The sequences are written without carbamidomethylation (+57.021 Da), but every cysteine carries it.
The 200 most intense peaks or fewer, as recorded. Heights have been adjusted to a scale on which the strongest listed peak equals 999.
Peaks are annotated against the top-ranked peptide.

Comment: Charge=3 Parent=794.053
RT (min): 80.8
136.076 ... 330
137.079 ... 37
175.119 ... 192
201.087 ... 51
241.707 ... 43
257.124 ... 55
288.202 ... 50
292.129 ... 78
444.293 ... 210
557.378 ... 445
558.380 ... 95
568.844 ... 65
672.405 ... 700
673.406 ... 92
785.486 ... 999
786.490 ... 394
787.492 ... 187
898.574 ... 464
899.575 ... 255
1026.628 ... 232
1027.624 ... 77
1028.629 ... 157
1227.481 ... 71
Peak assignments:
- 785.486: y6+
- 672.405: y5+
- 898.574: y7+
- 557.378: y4+
- 786.490: y6+ M+1
- 136.076: imm(Y)
- 899.575: y7+ M+1
- 1026.628: y8+
- 444.293: y3+
- 175.119: y1+
- 787.492: y6+ M+2
- 558.380: y4+ M+1
- 673.406: y5+ M+1
- 292.129: internal YQ
- 1027.624: y8+ M+1
- 568.844: y9-H2O++
- 257.124: internal QQ
- 201.087: b2+
- 288.202: y2+
- 137.079: imm(Y) M+1
Peptide candidates:
1) AETECQNTEYQQLLDIK(+27.99)IR (prob. 0.90)
Share of listed intensity explained: 95%; Bonds covered: 9 of 18; Protein: Keratin, type I cytoskeletal 10 (KRT10, P13645); Taxon: Homo sapiens; Observed mass: 2379.137 Da

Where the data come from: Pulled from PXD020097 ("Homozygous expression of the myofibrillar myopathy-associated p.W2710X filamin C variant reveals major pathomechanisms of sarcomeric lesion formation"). This sample is of Mus musculus origin. The sample: material: soleus muscle fiber sarcoplasm, laser-microdissected; extract: tryptic digest. Proteolytic enzyme: trypsin. Data were collected on Q Exactive.